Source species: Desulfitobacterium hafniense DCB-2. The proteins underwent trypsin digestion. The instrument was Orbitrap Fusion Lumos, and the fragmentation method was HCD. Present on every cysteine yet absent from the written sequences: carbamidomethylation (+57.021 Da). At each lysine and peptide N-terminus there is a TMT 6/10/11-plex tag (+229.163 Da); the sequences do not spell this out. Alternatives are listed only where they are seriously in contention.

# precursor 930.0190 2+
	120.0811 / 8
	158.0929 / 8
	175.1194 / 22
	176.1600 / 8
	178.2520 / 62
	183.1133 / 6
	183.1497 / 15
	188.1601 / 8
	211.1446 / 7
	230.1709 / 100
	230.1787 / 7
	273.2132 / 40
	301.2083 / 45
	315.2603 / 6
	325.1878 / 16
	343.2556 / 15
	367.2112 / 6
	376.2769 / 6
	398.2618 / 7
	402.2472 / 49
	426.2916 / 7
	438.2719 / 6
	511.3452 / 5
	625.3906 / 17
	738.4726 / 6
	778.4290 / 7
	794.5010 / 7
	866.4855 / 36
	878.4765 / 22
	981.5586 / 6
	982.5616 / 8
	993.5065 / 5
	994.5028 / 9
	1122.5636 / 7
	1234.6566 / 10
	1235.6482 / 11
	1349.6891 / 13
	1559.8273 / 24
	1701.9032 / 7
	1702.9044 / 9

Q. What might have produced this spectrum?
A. APINLQDTFLN(deam)QVR (confidence 0.95)

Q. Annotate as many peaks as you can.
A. 230.17 whole tag; 402.25 y3; 301.21 b1; 273.21 a1; 878.48 y7; 175.12 y1; 625.39 b4; 325.19 internal PIN; 1234.66 y10; 158.09 y1-NH3; 120.08 imm. F; 398.26 b2; 738.47 b5; 981.56 b7; 438.27 internal PINL; 993.51 y8; 511.35 b3